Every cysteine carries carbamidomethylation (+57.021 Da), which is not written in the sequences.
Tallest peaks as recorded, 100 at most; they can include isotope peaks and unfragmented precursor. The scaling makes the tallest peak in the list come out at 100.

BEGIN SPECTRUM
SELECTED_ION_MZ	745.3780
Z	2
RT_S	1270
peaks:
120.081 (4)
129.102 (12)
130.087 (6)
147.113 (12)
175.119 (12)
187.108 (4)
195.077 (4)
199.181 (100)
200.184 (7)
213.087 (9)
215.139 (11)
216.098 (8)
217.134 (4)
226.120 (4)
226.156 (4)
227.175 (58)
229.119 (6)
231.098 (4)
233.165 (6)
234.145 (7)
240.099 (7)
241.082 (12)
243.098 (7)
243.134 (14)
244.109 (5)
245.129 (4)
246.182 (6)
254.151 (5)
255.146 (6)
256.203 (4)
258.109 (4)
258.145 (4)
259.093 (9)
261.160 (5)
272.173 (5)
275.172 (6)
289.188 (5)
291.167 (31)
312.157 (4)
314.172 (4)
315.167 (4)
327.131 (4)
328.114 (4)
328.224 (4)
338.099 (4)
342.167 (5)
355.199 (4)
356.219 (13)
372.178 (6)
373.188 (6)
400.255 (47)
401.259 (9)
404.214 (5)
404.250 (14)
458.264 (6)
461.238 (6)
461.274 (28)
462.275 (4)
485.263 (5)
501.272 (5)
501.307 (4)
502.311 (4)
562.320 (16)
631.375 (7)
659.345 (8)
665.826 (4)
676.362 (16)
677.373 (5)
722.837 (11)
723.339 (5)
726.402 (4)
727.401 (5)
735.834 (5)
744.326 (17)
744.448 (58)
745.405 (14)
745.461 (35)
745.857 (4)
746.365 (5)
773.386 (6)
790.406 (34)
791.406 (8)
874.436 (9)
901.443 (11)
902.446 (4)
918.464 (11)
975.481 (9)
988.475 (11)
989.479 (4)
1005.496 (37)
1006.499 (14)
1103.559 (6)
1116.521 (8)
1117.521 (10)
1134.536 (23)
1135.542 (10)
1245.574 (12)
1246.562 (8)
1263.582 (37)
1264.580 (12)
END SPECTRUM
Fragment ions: y1 (147.113); y2 (234.145); y3 (291.167); y4 (404.250); y5 (461.274); y6 (562.320); y7 (676.362); y8 (790.406); y9 (918.464); y10 (1005.496); y11 (1134.536); y12 (1263.582); b2 (227.175); b3 (356.219); b4 (485.263); y1-H2O (129.102); y1-NH3 (130.087); y8-NH3 (773.386); y9-NH3 (901.443); y10-NH3 (988.475); y11-H2O (1116.521); y11-NH3 (1117.521); y12-H2O (1245.574); y12-NH3 (1246.562); a2 (199.181); a3 (328.224); int(LE-CO) (215.139); int(SQ) (216.098); int(EE-CO) (231.098); int(EE-H2O) (241.082); int(LE) (243.134); int(LGS) (258.145); int(EE) (259.093); int(GLGS) (315.167); int(LEE) (372.178); a2 13C (200.184); y5 13C (462.275); y8 13C (791.406); y9-NH3 13C (902.446); y10-NH3 13C (989.479); y10 13C (1006.499); y11 13C (1135.542); y12 13C (1264.580)
Sequence: LLEESQNNTGLGSK
Conf.: confident
Close rivals: none in contention
Modified residues: none | Elemental formula: C61H104N18O25 | Matched intensity: 59% | Cleavages seen: 12 of 13 | Protein match: Sterile alpha motif domain-containing protein 9 (SAMD9, Q5K651) | Location: 1309-1322 | Observed mass: 1488.741 Da

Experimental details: Sampled organism(s): Homo sapiens. Experimental condition: clinical group: histologically normal; time: adult; material: monocytes; extract: basic reversed-phase peptide fractionation; method: basic reversed-phase fractionation, LTQ Orbitrap Elite; fraction: 17. Fragmentation method: HCD.